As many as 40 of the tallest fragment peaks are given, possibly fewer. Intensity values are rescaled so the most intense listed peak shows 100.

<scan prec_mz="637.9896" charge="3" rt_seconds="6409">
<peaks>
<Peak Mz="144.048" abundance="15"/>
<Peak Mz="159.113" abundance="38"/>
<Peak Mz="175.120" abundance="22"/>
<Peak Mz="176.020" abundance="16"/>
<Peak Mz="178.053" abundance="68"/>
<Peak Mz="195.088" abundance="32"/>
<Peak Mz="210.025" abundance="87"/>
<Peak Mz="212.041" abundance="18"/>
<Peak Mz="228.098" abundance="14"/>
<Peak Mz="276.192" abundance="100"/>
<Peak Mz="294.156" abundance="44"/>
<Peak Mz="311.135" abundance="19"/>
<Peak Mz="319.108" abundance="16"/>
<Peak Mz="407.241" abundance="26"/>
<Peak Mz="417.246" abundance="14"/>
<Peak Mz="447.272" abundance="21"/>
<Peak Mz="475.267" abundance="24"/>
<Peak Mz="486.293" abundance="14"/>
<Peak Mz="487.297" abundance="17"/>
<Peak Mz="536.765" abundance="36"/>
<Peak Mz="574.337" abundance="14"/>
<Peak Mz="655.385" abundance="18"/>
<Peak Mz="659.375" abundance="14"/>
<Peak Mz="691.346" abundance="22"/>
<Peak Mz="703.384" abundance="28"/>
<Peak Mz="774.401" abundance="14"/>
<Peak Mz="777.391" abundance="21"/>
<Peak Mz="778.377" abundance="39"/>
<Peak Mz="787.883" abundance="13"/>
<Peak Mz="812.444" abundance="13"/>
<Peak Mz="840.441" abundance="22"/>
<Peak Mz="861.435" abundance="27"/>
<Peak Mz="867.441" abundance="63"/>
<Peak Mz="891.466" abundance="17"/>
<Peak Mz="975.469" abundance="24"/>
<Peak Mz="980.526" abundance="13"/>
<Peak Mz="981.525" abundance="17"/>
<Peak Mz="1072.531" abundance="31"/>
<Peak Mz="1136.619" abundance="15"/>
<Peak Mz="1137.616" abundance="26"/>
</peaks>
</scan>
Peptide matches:
1) (pyro)-QLLHVEHPNSDEILER [99%]
Modified residues: cyclisation to pyroglutamate on the N-terminus | Mass error: -0.9 ppm | Protein match: Spectrin beta chain (beta-Spec, Q00963) | Protein positions: 911-926 | Taxon: Drosophila melanogaster
Explained peaks: 175.120: y1, 417.246: y3, 659.375: y5, 774.401: y6, 861.435: y7, 975.469: y8, 1072.531: y9, 536.765: y9++, 787.883: y13++, 475.267: b4, 574.337: b5, 703.384: b6, 840.441: b7, 447.272: a4, 812.444: a7
Looks chimeric with: HGVIPLSTYMR, charge 2, m/z 637.34; its peaks: 195.088: b2, 294.156: b3, 407.241: b4, 867.441: y7, 980.526: y8, 1136.619: y10

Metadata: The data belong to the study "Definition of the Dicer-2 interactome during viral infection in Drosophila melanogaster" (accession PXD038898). The sample derives from Drosophila melanogaster. Recorded for this sample: material: whole adult flies; extract: anti-GFP immunoprecipitate. The proteins had been digested by trypsin. Source instrument: Q Exactive.